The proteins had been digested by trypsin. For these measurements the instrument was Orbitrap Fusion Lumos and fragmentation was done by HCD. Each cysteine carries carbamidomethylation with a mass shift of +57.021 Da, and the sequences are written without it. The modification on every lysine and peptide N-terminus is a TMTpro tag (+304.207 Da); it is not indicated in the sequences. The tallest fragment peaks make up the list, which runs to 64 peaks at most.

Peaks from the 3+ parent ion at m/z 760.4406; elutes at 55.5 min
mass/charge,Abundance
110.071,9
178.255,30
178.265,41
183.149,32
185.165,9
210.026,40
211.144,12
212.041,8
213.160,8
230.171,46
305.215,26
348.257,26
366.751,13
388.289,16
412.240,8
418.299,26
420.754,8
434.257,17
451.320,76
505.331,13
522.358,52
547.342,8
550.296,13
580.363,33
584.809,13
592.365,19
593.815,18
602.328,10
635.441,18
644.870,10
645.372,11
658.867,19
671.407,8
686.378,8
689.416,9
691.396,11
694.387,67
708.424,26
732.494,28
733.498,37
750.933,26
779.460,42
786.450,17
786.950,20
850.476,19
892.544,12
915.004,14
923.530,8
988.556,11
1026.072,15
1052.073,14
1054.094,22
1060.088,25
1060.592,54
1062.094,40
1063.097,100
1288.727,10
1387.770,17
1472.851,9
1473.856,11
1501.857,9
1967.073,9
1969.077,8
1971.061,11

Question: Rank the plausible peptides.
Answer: ELHRFESIAIAQEK
Match probability: 0.99

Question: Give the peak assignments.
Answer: immonium H = 110.071 | intact tag = 305.215 | b(4)-NH3 2+ = 412.240 | b(4) 2+ = 420.754 | b(1) = 434.257 | y(1) = 451.320 | b(2) = 547.342 | b(6)-NH3 2+ = 550.296 | y(2) = 580.363 | b(7)-NH3 2+ = 593.815 | b(7) 2+ = 602.328 | b(8) 2+ = 658.867 | y(3)-NH3 = 691.396 | b(9) 2+ = 694.387 | y(3) = 708.424 | b(10) 2+ = 750.933 | y(4) = 779.460 | b(11) 2+ = 786.450 | b(11) 2+ iso1 = 786.950 | b(12) 2+ = 850.476 | y(5) = 892.544 | b(13) 2+ = 915.004 | y(13) 2+ = 923.530 | b(9) = 1387.770

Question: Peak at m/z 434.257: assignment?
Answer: m/z 434.257 is due to b(1), that is, the first residue (E), charge 1+.

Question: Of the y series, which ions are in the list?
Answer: y1, y2, y3, y4, y5 and y13.